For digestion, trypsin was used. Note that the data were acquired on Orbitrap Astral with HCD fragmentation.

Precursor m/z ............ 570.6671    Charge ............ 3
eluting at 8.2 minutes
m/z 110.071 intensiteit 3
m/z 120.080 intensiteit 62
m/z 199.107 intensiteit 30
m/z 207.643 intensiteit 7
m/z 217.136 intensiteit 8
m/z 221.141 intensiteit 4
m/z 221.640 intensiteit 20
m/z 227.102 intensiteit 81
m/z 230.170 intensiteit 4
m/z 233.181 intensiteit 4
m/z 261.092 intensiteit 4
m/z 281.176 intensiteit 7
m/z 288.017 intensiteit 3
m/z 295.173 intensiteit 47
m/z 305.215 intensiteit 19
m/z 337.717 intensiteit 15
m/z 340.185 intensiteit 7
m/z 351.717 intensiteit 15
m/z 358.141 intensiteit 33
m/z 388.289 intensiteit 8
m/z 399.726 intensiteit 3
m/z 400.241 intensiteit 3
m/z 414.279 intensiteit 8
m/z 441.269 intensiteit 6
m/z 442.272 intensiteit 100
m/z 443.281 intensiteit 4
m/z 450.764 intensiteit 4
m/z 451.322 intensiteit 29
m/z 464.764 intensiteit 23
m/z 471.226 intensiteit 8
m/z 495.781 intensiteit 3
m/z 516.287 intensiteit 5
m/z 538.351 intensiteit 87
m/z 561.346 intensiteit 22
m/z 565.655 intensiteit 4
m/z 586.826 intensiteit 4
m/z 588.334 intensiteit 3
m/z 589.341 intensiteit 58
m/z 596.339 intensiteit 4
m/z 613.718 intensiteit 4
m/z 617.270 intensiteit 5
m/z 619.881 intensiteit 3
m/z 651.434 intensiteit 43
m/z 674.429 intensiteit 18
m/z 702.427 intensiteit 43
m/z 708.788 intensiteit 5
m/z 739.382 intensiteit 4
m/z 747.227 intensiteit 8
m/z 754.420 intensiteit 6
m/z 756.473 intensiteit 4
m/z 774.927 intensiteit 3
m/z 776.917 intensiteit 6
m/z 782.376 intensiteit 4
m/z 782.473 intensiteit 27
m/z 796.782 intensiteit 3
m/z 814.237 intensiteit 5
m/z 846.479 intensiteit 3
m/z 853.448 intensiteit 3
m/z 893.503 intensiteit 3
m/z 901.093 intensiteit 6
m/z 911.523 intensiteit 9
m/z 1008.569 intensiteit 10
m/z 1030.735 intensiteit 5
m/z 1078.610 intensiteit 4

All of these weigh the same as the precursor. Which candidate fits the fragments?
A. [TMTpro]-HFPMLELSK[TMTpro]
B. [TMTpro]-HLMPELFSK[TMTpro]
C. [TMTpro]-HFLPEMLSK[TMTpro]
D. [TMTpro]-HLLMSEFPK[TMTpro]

Answer: C
Ion types: b and y; matched: 8 for A, 5 for B, 15 for C and 5 for D.

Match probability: 0.99
Peak assignments: 451.322 (y1); 538.351 (y2); 651.434 (y3); 782.473 (y4); 911.523 (y5); 1008.569 (y6); 442.272 (b1); 221.640 (b1(2+)); 589.341 (b2); 295.173 (b2(2+)); 702.427 (b3); 351.717 (b3(2+)); 400.241 (b4(2+)); 464.764 (b5(2+)); 586.826 (b7(2+)); 893.503 (y5-H2O); 495.781 (y6-H2O(2+)); 414.279 (a1); 561.346 (a2); 674.429 (a3); 199.107 (internal-PE-CO); 227.102 (internal-PE); 261.092 (internal-EM); 340.185 (internal-LPE); 358.141 (internal-PEM); 471.226 (internal-LPEM); 110.071 (imm. H); 120.080 (imm. F); 305.215 (cleaved tag)